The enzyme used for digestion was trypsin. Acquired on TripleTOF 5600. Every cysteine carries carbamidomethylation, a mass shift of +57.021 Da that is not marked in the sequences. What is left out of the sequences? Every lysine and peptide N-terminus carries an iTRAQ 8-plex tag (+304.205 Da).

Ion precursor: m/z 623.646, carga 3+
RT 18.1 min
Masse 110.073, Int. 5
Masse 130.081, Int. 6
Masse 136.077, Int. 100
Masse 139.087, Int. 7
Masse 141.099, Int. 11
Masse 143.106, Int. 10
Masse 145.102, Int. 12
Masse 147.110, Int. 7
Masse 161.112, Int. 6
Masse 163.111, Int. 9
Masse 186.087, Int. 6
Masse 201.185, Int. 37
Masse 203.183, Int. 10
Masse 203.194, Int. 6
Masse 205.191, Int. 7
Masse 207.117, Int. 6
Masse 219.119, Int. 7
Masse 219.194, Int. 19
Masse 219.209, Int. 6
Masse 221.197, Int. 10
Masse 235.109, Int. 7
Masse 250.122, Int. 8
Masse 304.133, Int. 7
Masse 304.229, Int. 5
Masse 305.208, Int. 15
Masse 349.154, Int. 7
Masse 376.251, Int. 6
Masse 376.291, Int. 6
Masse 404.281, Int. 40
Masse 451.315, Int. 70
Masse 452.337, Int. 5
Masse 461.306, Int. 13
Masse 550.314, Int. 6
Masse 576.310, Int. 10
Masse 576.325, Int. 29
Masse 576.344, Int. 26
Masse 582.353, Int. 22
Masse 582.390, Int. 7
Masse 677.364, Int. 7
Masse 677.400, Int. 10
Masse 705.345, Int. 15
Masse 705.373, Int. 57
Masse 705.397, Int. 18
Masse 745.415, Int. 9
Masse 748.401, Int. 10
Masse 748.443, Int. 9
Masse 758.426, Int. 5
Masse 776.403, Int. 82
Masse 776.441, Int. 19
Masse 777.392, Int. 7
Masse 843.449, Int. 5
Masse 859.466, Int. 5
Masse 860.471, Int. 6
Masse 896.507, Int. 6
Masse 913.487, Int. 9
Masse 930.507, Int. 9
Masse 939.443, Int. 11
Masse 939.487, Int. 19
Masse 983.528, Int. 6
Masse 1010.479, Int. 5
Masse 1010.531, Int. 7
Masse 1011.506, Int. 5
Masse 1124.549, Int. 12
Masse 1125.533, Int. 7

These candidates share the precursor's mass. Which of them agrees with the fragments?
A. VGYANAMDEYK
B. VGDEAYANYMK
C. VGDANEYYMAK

Selected: B, VGDEAYANYMK.

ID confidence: high
Annotated peaks: imm Y (136.077), int. AN (186.087), int. AY (235.109), a1 (376.291), b1 (404.281), y1 (451.315), b2 (461.306), b3 (576.325), y2 (582.353), b4 (705.373), y3 (745.415), b5 (776.403), y4 (859.466), y5-NH3 (913.487), y5 (930.507), b6 (939.487), b8 (1124.549)